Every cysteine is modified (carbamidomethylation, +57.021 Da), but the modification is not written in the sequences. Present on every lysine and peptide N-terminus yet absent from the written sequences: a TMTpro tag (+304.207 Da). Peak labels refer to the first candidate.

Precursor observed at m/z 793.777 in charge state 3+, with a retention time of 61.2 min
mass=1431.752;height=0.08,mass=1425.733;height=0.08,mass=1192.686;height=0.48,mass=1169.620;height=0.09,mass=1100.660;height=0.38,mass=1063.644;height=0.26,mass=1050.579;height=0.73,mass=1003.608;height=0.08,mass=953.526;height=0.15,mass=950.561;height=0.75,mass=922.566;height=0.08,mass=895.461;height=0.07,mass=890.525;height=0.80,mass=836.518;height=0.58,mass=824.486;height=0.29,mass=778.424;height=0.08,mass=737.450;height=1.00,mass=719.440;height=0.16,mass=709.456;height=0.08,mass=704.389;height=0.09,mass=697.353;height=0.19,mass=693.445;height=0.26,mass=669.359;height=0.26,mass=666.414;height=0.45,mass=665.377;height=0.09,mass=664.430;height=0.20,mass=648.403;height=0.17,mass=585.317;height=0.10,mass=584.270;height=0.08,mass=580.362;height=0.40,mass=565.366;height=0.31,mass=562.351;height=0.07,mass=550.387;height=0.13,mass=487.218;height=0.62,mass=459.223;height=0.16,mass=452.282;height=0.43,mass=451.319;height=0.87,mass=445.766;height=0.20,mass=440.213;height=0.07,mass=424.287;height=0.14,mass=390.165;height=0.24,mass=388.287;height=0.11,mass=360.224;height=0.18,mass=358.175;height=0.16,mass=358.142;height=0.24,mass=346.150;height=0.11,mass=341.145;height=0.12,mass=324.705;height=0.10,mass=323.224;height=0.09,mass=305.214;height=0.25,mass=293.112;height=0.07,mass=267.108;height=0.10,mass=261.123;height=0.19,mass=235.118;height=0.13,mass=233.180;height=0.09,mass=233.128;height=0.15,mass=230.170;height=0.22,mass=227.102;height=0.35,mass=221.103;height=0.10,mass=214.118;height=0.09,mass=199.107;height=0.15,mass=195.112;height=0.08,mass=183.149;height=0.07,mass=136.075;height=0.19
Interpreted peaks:
- 451.319: y1 +K
- 580.362: y2 +E
- 693.445: y3 +L
- 824.486: y4 +M
- 953.526: y5 +E
- 1050.579: y6 +P
- 452.282: b1 +F
- 565.366: b2 +L
- 666.414: b3 +T
- 737.450: b4 +A
- 836.518: b5 +V
- 950.561: b6 +N
- 1063.644: b7 +L
- 1192.686: b8 +E
- 665.377: b9++ +H
- 778.424: b11++ +PE
- 562.351: y2-H2O
- 1169.620: y7-H2O
- 585.317: y7-H2O++
- 648.403: b3-H2O
- 719.440: b4-H2O
- 424.287: a1
- 709.456: a4
- 922.566: a6
- 199.107: internal-PE-CO
- 214.118: internal-VN
- 227.102: internal-PE
- 235.118: internal-HP
- 267.108: internal-EH
- 358.142: internal-PEM
- 305.214: tag ion
Likeliest peptide: FLTAVNLEHPEMLEK, probability 99%
Modified residues: only the fixed ones; Theoretical neutral mass: 2378.3165 Da; Backbone bonds with an ion: 14 of 14; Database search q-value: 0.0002; Protein match: Glutathione S-transferase kappa 1 (GSTK1, Q9Y2Q3); Position in protein: 102-116; Taxon: Homo sapiens; Neutral mass: 2378.309 Da; Order not fixed by the main ion series: none

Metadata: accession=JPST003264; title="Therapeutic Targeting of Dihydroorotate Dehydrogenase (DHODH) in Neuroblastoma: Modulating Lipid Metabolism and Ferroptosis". The sample under study is from Homo sapiens. Recorded for this sample: strain: SK-N-BE(2)C; material: cells; medium: DMEM with 10% fetal bovine serum; mixed conditions: Regorafenib vs DMSO vehicle, DHODH shRNA knockdown vs LacZ control; fraction: fraction 7. The protease here was trypsin. The spectra come from Orbitrap Fusion Lumos, and fragmentation was by HCD.